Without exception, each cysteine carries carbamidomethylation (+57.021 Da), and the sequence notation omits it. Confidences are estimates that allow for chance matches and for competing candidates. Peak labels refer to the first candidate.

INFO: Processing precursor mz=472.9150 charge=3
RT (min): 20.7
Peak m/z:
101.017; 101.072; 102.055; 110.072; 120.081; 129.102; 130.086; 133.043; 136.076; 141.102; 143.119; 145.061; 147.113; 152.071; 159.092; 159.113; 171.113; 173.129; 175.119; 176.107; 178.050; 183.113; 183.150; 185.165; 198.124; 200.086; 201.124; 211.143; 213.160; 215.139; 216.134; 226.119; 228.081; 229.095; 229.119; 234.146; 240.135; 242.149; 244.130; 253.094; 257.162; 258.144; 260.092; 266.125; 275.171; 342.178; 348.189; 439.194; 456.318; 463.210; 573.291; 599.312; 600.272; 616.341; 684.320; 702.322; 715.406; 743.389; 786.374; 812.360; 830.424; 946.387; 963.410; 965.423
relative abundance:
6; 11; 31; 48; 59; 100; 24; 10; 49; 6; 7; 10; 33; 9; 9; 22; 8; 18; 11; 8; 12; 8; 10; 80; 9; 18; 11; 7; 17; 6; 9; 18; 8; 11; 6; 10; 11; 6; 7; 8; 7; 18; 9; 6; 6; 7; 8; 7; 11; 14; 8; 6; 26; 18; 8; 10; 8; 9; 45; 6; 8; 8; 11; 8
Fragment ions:
imm(Q)	101.07
imm(E)	102.06
y1-H2O	129.10
y1-NH3	130.09
y1	147.11
b2-H2O	198.12
b2	216.13
y2-H2O	257.16
y2-NH3	258.14
y2	275.17
b5	573.29
y5-NH3	599.31
y5	616.34
b6-H2O	684.32
y6	715.41
Interpretation: SKVEEEVNNLQK
Est. probability: 99%
Modifications: none; Calculated monoisotopic mass: 1415.7256 Da; Mass error: -1.7 ppm; Intensity explained: 29%; Protein's organism: Elysia crispata; Stretches of unproven order: S1-K2, V3-E5, N8-L10

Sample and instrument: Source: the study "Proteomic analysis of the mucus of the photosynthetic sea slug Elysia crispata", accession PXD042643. Origin (species): Elysia crispata. Experimental condition: material: mucus; time: adult. Protein digestion was performed with trypsin. How were the spectra acquired? On Q Exactive, using HCD.